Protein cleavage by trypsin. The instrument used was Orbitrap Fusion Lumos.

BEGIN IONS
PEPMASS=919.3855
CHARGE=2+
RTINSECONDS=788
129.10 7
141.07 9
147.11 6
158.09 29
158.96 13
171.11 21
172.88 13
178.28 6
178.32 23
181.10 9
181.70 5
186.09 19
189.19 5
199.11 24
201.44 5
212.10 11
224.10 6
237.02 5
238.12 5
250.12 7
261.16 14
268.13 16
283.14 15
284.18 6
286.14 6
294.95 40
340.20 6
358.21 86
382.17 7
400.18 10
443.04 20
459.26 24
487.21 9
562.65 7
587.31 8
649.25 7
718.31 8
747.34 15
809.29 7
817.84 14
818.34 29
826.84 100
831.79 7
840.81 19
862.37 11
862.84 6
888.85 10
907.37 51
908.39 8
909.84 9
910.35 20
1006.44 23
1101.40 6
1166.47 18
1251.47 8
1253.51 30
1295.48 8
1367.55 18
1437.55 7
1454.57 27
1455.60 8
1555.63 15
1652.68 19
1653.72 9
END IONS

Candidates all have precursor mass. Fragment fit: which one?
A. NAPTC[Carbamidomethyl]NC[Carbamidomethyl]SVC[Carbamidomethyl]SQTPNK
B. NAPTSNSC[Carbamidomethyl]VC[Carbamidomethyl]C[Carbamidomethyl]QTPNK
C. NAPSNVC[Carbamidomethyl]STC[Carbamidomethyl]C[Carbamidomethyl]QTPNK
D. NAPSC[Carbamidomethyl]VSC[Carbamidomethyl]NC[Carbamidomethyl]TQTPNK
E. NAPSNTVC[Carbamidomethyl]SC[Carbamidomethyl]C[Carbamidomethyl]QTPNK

Choice B (NAPTSNSC[Carbamidomethyl]VC[Carbamidomethyl]C[Carbamidomethyl]QTPNK). Matched b and y ions: 13 for A, 19 for B, 14 for C, 12 for D and 15 for E.

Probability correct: 99%
Assigned peaks:
y14++ 826.84
y3 358.21
y7 907.37
y10 1253.51
y14-NH3++ 818.34
a2 158.09
y12 1454.57
int PT 199.11
y4 459.26
y8 1006.44
int PT-CO 171.11
y14 1652.68
b2 186.09
y9 1166.47
y11 1367.55
int PTS-H2O 268.13
b3 283.14
y13 1555.63
y6 747.34
y2 261.16
y14-H2O++ 817.84
y15++ 862.37
int PN 212.10
int PTSN 400.18
int PTSNS 487.21
int PT-H2O 181.10
y5 587.31
b11 1251.47
y12-NH3 1437.55
y1-H2O 129.10
y3-H2O 340.20
y1 147.11
int PTS 286.14